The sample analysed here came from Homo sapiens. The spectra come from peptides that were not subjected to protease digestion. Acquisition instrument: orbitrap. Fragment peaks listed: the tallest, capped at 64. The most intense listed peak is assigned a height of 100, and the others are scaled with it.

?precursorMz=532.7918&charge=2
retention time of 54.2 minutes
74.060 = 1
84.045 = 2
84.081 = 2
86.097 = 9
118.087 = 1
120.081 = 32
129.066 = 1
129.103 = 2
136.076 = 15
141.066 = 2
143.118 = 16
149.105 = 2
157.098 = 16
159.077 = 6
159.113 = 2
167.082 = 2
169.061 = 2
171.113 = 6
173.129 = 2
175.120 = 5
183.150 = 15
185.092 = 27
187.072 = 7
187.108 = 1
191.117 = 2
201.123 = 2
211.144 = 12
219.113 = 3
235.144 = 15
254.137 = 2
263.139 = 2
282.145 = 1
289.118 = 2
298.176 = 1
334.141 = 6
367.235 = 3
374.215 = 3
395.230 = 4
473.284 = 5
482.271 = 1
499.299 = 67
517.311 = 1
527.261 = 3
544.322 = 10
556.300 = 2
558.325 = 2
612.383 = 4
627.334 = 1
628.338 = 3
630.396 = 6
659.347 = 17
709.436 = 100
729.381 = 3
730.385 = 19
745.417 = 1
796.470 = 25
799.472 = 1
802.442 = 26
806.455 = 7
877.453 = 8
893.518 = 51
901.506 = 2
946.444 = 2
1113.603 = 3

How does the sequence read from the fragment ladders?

Precursor: m/z 532.7918; charge: 2+; neutral mass: 1063.569 Da.

y series, C-terminal residue first, counted from water plus a proton (19.018):
y1 175.120: +156.102 = R
y(n) 517.311: +342.191 = a gap consistent with R + W
y(n) 630.396: +113.085 = L/I
y(n) 745.417: +115.021 = D
y(n) 802.442: +57.025 = G
y(n) 901.506: +99.064 = V
Whole peptide (MH+) minus the last y ion: 163.07 = Y

So far the sequence reads YVGDL[342.191 Da]R, with masses in place of the unread parts. L = Leu or Ile.

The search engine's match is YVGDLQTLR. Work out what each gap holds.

342.191 = QTL (calculated 342.190)
The whole peptide comes to 1063.566 Da, against 1063.569 measured.

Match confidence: firm
Peak identities:
175.12,y1
517.31,y4
630.40,y5
745.42,y6
802.44,y7
901.51,y8
263.14,b2
499.30,y4-H2O
612.38,y5-H2O
235.14,a2
74.06,T immonium
84.05,Q-NH3 immonium
86.10,L/I immonium
136.08,Y immonium